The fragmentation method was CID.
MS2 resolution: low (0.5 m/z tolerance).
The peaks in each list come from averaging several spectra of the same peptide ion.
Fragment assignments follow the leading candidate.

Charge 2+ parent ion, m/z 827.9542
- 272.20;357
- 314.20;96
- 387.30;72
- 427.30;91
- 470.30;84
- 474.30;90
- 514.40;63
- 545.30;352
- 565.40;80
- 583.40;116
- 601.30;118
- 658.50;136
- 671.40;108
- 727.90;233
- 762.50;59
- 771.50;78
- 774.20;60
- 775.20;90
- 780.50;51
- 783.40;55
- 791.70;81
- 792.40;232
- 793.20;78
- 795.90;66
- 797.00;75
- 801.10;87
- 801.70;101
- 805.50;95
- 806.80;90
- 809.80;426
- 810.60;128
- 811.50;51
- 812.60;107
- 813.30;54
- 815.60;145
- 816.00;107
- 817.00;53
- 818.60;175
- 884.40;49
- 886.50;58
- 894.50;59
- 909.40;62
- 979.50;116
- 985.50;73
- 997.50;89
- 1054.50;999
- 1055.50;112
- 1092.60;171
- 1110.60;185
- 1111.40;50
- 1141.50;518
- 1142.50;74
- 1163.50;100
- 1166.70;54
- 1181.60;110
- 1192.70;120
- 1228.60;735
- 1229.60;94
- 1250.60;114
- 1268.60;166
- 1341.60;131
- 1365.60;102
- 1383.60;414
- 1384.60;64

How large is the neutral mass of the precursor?
First m/z − 1.00728, then × 2: 1653.894 Da.

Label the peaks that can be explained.
272.20 is y2 | 387.30 is y3 | 474.30 is y4 | 545.30 is y5 | 658.50 is y6 | 771.50 is y7 | 886.50 is y8 | 1054.50 is y10 | 1141.50 is y11 | 1228.60 is y12 | 1341.60 is y13 | 671.40 is y13^2+ | 727.90 is y14^2+ | 314.20 is b3 | 427.30 is b4 | 514.40 is b5 | 601.30 is b6 | 884.40 is b9 | 997.50 is b10 | 1110.60 is b11 | 1181.60 is b12 | 1268.60 is b13 | 1383.60 is b14 | 470.30 is y9-H2O^2+ | 583.40 is b6-H2O | 979.50 is b10-H2O | 1092.60 is b11-H2O | 1250.60 is b13-H2O | 1365.60 is b14-H2O | 1055.50 is y10 iso1 | 1111.40 is b11 iso1 | 1142.50 is y11 iso1 | 1229.60 is y12 iso1 | 1384.60 is b14 iso1

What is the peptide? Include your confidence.
- SILISSPADLIASDPR (prob. 99%)

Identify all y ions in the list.
y2, y3, y4, y5, y6, y7, y8, y10, y11, y12, y13 and y14.

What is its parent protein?
Vacuolar protein sorting-associated protein 35 (vps35, O74552), residues 778 to 793.

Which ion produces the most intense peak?
m/z 1054.50 is due to y10, that is, the last 10 residues (PADLIASDPR), charge 1+.

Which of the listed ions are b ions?
b3, b4, b5, b6, b9, b10, b11, b12, b13 and b14.